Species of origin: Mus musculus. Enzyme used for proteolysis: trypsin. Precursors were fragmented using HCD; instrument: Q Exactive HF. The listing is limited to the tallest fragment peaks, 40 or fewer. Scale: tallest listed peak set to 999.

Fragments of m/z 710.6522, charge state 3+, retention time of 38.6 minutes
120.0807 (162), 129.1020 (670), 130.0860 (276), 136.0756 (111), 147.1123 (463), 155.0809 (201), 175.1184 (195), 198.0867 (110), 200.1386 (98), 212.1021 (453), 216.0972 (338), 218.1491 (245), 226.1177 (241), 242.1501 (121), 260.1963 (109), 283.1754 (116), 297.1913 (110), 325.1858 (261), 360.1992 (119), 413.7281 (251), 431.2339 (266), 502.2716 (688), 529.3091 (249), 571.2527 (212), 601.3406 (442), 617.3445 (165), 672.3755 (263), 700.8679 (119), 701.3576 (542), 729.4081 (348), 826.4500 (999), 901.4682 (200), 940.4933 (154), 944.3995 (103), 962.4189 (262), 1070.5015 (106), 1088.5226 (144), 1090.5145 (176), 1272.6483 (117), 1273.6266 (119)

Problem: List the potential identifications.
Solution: MDPNLSSDDSQNPGAVAAANR - secure

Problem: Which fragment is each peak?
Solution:
- y9, 826.45
- y5, 502.27
- y6, 601.34
- y4, 431.23
- y7, 672.38
- internal PNL, 325.19
- y9^2, 413.73
- internal PGA, 226.12
- b5, 571.25
- y1, 175.12
- y10, 940.49
- internal AVA, 242.15
- y3, 360.20

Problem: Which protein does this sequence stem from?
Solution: X-linked lymphocyte-regulated protein 3A (Xlr3a, Q60595), residues 18 to 38; number of other genes with the same peptide: 2.

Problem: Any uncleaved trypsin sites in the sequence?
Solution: No, none.

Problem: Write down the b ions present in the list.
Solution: b5.